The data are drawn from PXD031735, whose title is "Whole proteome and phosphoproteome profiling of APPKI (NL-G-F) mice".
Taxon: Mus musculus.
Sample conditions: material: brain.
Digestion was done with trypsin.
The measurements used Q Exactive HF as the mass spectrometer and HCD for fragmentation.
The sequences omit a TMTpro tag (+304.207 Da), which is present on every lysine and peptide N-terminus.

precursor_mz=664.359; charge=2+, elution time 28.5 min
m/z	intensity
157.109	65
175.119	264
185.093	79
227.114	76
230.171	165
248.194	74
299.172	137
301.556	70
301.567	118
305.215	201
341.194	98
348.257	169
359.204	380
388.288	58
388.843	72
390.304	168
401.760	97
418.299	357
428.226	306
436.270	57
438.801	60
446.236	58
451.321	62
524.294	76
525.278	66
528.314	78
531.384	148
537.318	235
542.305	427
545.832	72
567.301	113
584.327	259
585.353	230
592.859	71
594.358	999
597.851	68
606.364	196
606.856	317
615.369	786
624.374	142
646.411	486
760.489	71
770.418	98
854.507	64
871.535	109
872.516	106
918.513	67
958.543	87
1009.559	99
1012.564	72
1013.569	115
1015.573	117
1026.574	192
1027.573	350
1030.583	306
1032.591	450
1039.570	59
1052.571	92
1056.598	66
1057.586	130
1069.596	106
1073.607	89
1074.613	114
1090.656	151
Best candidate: LLDRS[Phospho]PSR
Match confidence: almost certain, 98%
PTMs: phosphorylation on S5
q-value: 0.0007
Source protein: Cyclin-dependent kinase-like 5 (Cdkl5, Q3UTQ8)
Residues: 302-309
Organism: Mus musculus
Observed mass: 1326.703 Da
Peak annotations: 175.12 y1, 359.20 y3, 418.30 b1, 531.38 b2, 646.41 b3, 401.76 b4++, 157.11 y1-H2O, 341.19 y3-H2O, 428.23 y4-H3PO4, 584.33 y5-H3PO4, 871.54 b5-H3PO4, 436.27 b5-H3PO4++, 528.31 b7-H3PO4++, 390.30 a1, 615.37 p-H3PO4++, 305.22 intact tag